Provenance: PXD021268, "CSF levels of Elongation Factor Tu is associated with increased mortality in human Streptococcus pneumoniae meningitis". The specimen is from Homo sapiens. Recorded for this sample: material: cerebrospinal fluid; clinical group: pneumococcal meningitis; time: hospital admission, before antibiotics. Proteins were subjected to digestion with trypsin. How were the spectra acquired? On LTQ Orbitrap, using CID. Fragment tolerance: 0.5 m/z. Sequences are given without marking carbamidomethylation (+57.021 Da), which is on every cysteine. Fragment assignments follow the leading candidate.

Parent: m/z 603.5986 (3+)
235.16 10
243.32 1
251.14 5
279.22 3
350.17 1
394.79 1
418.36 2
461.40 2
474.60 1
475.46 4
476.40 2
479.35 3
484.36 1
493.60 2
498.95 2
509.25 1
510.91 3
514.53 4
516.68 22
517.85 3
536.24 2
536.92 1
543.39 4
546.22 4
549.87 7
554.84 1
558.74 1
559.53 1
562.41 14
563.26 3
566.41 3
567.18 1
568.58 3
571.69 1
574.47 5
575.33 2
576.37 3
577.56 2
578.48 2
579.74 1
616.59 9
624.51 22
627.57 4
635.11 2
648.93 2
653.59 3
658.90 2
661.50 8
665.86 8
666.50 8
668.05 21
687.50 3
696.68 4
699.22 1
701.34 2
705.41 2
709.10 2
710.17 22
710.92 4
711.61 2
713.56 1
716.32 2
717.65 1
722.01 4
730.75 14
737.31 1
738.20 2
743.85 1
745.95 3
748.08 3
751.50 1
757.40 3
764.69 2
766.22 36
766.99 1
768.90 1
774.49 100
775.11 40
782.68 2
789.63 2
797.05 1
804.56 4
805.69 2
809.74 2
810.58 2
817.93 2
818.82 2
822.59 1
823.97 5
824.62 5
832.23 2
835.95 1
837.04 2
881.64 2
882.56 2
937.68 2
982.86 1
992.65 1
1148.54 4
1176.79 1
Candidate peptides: unidentified
Precursor neutral mass: 1807.774 Da